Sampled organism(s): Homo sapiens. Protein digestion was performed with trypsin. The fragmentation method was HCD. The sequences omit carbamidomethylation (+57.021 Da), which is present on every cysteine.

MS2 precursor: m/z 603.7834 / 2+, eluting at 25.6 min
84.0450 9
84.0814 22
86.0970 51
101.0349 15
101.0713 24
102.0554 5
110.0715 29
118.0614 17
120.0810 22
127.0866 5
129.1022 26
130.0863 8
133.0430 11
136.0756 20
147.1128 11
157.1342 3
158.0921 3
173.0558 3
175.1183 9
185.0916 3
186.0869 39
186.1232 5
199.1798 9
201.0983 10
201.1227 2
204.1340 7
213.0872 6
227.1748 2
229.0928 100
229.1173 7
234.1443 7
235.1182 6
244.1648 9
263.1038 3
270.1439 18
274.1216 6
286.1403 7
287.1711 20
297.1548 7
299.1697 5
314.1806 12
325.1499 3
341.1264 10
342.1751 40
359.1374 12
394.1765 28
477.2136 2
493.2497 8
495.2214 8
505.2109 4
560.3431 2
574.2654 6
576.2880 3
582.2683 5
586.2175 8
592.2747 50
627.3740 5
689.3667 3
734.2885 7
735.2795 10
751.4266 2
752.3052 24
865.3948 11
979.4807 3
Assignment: [Carbamyl]-GQLLCPTCSK (very high)
Modified residues: carbamylation on the N-terminus | Intensity explained: 64% | Bond coverage: 9 of 9 | Residues whose order the peaks leave open: none
Marked peaks: Imm-Q-NH3 = 84.0450 | Imm-K-NH3 = 84.0814 | Imm-L/I = 86.0970 | b(1)+ = 101.0349 | Imm-Q = 101.0713 | y(1)-H2O+ = 129.1022 | y(1)-NH3+ = 130.0863 | Imm-C(cam) = 133.0430 | y(1)+ = 147.1128 | int. LL-CO = 199.1798 | a(2)+ = 201.0983 | int. LL = 227.1748 | b(2)+ = 229.0928 | y(2)+ = 234.1443 | int. LC = 274.1216 | a(3)+ = 314.1806 | b(3)-NH3+ = 325.1499 | int. CPT-H2O = 341.1264 | b(3)+ = 342.1751 | int. CPT = 359.1374 | y(3)+ = 394.1765 | y(4)-H2O+ = 477.2136 | y(4)+ = 495.2214 | y(5)-H2O+ = 574.2654 | y(5)+ = 592.2747 | y(6)-H2O+ = 734.2885 | y(6)-NH3+ = 735.2795 | y(6)+ = 752.3052 | y(7)+ = 865.3948